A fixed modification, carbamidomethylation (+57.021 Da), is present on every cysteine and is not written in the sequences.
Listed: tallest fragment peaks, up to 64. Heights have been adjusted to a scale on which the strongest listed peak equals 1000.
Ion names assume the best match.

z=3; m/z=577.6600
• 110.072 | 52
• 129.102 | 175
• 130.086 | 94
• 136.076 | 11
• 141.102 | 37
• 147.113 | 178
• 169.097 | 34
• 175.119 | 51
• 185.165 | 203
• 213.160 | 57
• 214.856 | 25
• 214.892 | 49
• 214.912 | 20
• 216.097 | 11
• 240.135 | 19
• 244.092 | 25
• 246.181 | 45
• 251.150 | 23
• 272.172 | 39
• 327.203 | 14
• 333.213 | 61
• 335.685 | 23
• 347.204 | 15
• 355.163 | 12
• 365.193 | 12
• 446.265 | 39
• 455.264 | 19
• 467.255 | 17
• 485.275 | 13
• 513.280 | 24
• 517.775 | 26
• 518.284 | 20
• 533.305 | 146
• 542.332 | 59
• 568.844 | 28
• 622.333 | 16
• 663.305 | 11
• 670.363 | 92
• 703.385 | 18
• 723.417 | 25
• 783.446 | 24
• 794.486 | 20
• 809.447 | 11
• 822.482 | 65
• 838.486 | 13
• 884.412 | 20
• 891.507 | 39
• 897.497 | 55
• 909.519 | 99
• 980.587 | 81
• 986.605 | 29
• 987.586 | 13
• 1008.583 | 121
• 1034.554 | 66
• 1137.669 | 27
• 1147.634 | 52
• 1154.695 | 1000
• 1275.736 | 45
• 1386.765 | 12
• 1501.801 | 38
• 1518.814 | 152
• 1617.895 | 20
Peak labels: 175.119 [y1 +R], 347.204 [y3 +AT], 533.305 [y5 +SV], 670.363 [y6 +H], 335.685 [y6^2+], 783.446 [y7 +L], 897.497 [y8 +N], 1034.554 [y9 +H], 517.775 [y9^2+], 1147.634 [y10 +L], 1275.736 [y11 +K], 1518.814 [y13 +NE], 1617.895 [y14 +V], 809.447 [y14^2+], 213.160 [b2 +LV], 327.203 [b3 +N], 1386.765 [y12-H2O], 1501.801 [y13-NH3], 185.165 [a2], 365.193 [internal LHN], 485.275 [internal NEKL], 110.072 [Imm-H]
Peptide call: LVNEKLHNLHSVATR - confident, 99%
Modified residues: none | Theoretical neutral mass: 1729.9588 Da | Source protein: Ferritin (LOC100837024, I1IV67) | Position in protein: 182-196 | Residues whose order the peaks leave open: S11-V12, A13-T14

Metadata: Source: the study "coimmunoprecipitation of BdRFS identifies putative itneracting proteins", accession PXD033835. In terms of species, the sample is from Brachypodium distachyon. Recorded for this sample: material: leaf; health: healthy; extract: co-immunoprecipitation eluate, in-gel trypsin digest. The proteins were cleaved with trypsin. For these measurements the instrument was Q Exactive HF. Where isotope peaks gave a fragment's charge, it was converted to its singly charged m/z.